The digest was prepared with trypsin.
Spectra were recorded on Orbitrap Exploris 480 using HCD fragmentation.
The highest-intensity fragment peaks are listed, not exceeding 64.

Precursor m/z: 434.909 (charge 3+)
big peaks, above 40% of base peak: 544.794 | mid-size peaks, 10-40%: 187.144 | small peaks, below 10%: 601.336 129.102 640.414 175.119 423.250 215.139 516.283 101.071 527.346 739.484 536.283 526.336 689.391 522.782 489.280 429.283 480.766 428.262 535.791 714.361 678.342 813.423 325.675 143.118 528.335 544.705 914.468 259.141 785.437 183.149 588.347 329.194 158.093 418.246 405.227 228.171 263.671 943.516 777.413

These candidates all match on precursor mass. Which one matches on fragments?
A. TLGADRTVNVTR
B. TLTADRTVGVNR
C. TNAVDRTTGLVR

The peptide is TLGADRTVNVTR (A).

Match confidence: 99%
Peak labels:
  158.093 y1-NH3
  175.119 y1
  187.144 a2
  215.139 b2
  259.141 y2-NH3
  423.250 y7^2
  480.766 y8^2
  489.280 y4
  516.283 y9^2
  535.791 y10-H2O^2
  536.283 y10-NH3^2
  544.794 y10^2
  588.347 y5
  601.336 y11^2
  689.391 y6
Probable co-eluting peptide: KVIVVPGR, 2+, precursor 434.29. Ions: b2 228.171, y3 329.194, y4 428.262, y6 640.414, y7 739.484